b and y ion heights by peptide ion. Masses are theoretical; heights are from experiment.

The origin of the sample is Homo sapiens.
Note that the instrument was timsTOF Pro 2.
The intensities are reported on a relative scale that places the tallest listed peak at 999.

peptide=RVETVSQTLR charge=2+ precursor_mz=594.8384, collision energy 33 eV
m/z 385.219 I 240 "b3"
m/z 389.251 I 279 "y3"
m/z 486.267 I 96 "b4"
m/z 517.309 I 528 "y4"
m/z 585.336 I 509 "b5"
m/z 604.341 I 346 "y5"
m/z 672.367 I 596 "b6"
m/z 703.410 I 480 "y6"
m/z 800.426 I 346 "b7"
m/z 804.457 I 605 "y7"
m/z 901.474 I 999 "b8"
m/z 933.500 I 836 "y8"
m/z 1014.558 I 423 "b9"
m/z 1032.568 I 106 "y9"

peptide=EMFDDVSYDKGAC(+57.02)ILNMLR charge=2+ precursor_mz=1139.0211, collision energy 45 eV
m/z 533.286 I 342 "y4"
m/z 737.281 I 999 "b6"
m/z 990.522 I 685 "y8"
m/z 1175.639 I 185 "y10"
m/z 1290.666 I 143 "y11"
m/z 1540.761 I 371 "y13"

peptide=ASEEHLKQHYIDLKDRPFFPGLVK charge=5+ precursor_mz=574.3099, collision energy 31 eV
m/z 246.181 I 215 "y2"
m/z 359.265 I 318 "y3"
m/z 416.287 I 131 "y4"
m/z 417.162 I 224 "b4"
m/z 513.340 I 999 "y5"
m/z 530.762 I 934 "b9^2"
m/z 530.819 I 495 "y9^2"
m/z 554.221 I 215 "b5"
m/z 588.332 I 345 "y10^2"
m/z 612.294 I 439 "b10^2"
m/z 652.380 I 803 "y11^2"
m/z 660.408 I 271 "y6"
m/z 667.305 I 280 "b6"
m/z 708.922 I 411 "y12^2"
m/z 822.977 I 243 "y14^2"
m/z 904.509 I 383 "y15^2"
m/z 904.529 I 355 "y8"
m/z 923.458 I 420 "b8"
m/z 1060.630 I 327 "y9"
m/z 1311.677 I 318 "b22^2"